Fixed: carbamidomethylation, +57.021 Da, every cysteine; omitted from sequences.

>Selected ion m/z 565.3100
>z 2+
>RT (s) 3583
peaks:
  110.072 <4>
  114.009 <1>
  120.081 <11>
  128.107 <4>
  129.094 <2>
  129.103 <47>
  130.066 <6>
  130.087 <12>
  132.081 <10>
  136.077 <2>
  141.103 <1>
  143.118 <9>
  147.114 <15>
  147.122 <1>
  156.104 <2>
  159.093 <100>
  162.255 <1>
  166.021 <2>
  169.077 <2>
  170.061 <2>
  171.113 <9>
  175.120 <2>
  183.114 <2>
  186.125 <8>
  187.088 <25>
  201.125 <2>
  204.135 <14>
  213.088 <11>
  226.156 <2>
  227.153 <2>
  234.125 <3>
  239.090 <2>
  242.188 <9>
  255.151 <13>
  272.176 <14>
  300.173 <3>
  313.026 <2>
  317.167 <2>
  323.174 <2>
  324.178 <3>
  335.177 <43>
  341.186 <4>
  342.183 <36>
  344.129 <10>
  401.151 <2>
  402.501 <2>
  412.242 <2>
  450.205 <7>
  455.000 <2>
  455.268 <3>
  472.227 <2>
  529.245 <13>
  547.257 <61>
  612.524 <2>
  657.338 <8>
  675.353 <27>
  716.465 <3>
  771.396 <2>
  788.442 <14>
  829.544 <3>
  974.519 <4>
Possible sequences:
  [Acetyl]-LWLKPDMGK, 0.99
Mods: acetylation on the N-terminus
Matched intensity: 78%
Backbone bonds with an ion: 8 of 8
Protein match: Rabphilin-3A (RPH3A, Q9Y2J0)
Species: Homo sapiens
Assigned peaks: [(128.107, "a1"), (129.103, "y1-H2O"), (130.087, "y1-NH3"), (147.114, "y1"), (156.104, "b1"), (159.093, "W immonium"), (186.125, "y2-H2O"), (204.135, "y2"), (213.088, "internal PD"), (226.156, "internal KP"), (242.188, "internal LK"), (272.176, "internal WL-CO"), (300.173, "internal WL"), (317.167, "y3-H2O"), (335.177, "y3"), (341.186, "internal KPD"), (342.183, "b2"), (344.129, "internal PDM"), (401.151, "internal PDMG"), (450.205, "y4"), (455.268, "b3"), (472.227, "internal KPDM"), (529.245, "y5-H2O"), (547.257, "y5"), (657.338, "y6-H2O"), (675.353, "y6"), (788.442, "y7"), (974.519, "y8")]

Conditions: Biological source: Homo sapiens. Proteins were digested with trypsin. Fragmented by HCD.